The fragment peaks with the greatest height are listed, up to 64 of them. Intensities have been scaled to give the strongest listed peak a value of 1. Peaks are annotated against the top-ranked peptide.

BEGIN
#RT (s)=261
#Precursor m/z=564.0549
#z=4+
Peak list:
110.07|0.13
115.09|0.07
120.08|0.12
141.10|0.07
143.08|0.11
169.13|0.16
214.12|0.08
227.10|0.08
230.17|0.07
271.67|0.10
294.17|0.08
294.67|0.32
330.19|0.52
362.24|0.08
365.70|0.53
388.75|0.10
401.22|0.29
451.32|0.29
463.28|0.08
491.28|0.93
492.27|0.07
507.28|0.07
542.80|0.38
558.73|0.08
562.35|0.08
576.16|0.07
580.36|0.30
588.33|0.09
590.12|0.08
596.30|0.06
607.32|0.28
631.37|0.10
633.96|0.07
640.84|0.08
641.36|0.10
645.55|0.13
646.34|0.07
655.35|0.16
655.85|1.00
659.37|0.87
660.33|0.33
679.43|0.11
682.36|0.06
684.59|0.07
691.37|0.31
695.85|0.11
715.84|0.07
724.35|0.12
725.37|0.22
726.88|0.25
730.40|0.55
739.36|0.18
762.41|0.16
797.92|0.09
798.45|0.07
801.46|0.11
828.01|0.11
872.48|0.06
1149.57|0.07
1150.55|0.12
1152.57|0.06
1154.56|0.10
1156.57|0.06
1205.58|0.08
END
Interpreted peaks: none made
Candidate: no peptide assigned

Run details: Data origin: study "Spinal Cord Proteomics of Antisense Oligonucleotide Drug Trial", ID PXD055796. The sample was taken from Homo sapiens. Recorded for this sample: run type: fraction series; material: spinal cord tissue; extract: high-pH reversed-phase peptide fraction; fraction: 54. Digest: trypsin. Note that the data were acquired on Orbitrap Astral with HCD fragmentation.